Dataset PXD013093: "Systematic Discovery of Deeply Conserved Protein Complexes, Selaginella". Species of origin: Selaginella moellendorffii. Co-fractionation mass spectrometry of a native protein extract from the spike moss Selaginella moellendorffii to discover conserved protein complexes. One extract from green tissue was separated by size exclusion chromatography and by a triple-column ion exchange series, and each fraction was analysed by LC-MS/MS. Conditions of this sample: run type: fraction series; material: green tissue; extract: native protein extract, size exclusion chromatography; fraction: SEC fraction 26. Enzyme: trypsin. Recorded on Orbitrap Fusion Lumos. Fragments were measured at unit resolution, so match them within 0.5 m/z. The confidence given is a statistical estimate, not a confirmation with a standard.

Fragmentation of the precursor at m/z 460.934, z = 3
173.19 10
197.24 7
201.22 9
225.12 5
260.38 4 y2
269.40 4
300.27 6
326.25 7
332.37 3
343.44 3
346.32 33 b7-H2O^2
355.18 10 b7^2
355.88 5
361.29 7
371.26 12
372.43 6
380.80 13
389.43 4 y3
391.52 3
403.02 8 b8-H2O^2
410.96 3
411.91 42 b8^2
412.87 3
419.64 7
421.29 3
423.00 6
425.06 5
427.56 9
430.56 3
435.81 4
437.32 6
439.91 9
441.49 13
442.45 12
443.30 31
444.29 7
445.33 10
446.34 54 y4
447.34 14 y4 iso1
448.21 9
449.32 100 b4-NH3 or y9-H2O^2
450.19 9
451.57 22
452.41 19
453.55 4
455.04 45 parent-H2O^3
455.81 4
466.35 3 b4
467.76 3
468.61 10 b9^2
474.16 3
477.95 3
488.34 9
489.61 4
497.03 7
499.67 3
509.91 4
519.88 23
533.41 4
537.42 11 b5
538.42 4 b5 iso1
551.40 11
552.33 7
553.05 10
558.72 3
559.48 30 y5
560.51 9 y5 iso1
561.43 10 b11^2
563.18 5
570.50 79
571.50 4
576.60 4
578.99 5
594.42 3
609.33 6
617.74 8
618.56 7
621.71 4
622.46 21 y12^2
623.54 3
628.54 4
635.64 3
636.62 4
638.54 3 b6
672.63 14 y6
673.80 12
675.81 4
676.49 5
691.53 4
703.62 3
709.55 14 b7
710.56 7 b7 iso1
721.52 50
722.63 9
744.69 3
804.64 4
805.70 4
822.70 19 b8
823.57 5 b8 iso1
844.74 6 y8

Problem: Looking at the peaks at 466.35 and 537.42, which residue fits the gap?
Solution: Subtraction gives 71.07, which matches the residue mass of alanine (A) (71.04).

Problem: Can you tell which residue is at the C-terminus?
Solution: Lysine, i.e. K.

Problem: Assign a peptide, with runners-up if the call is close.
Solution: HTNIATALLGEIK (confident)

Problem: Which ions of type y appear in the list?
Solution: y2, y3, y4, y5, y6, y8 and y12.

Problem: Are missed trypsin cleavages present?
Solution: None were missed.

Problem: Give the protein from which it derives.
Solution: SM/Sec1-family protein (SELMODRAFT_234449, D8SLD5), residues 363 to 375; it is shared, with other genes numbering 1.

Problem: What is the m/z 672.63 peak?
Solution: You are looking at y6 at m/z 672.63, which corresponds to the last 6 residues (LLGEIK), charge 1+.